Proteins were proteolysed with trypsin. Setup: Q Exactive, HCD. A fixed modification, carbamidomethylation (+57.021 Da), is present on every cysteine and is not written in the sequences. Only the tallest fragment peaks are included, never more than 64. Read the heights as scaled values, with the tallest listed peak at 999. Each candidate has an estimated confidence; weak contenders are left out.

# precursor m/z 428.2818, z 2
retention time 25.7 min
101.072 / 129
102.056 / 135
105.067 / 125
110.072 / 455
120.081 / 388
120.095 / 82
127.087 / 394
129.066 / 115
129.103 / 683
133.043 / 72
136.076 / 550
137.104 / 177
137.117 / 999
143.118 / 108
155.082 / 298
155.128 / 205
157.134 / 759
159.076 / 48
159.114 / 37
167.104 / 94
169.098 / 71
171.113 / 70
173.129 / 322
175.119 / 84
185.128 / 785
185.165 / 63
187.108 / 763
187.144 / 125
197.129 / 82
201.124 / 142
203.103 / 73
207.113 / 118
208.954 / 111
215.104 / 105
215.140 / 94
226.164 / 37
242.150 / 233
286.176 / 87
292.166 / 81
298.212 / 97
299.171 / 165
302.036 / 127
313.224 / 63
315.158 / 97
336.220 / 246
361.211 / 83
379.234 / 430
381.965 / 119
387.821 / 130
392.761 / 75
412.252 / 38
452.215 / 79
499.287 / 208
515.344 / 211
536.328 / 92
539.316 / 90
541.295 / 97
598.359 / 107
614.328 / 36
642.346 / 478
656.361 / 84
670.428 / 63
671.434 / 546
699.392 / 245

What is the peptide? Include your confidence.
AIGVK[+8.0142]PPR[+10.0083] (near certain)

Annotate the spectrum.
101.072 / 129 [?]
102.056 / 135 [?]
105.067 / 125 [?]
110.072 / 455 [?]
120.081 / 388 [?]
120.095 / 82 [?]
127.087 / 394 [?]
129.066 / 115 [?]
129.103 / 683 [?]
133.043 / 72 [?]
136.076 / 550 [?]
137.104 / 177 [?]
137.117 / 999 [?]
143.118 / 108 [?]
155.082 / 298 [?]
155.128 / 205 [?]
157.134 / 759 [a2]
159.076 / 48 [?]
159.114 / 37 [?]
167.104 / 94 [?]
169.098 / 71 [?]
171.113 / 70 [?]
173.129 / 322 [?]
175.119 / 84 [?]
185.128 / 785 [b2]
185.165 / 63 [?]
187.108 / 763 [?]
187.144 / 125 [?]
197.129 / 82 [?]
201.124 / 142 [?]
203.103 / 73 [?]
207.113 / 118 [?]
208.954 / 111 [?]
215.104 / 105 [?]
215.140 / 94 [?]
226.164 / 37 [?]
242.150 / 233 [b3]
286.176 / 87 [?]
292.166 / 81 [?]
298.212 / 97 [?]
299.171 / 165 [?]
302.036 / 127 [?]
313.224 / 63 [?]
315.158 / 97 [?]
336.220 / 246 [b7²⁺]
361.211 / 83 [?]
379.234 / 430 [y3]
381.965 / 119 [?]
387.821 / 130 [?]
392.761 / 75 [y7²⁺]
412.252 / 38 [?]
452.215 / 79 [?]
499.287 / 208 [?]
515.344 / 211 [y4]
536.328 / 92 [?]
539.316 / 90 [?]
541.295 / 97 [?]
598.359 / 107 [?]
614.328 / 36 [?]
642.346 / 478 [?]
656.361 / 84 [?]
670.428 / 63 [?]
671.434 / 546 [b7]
699.392 / 245 [?]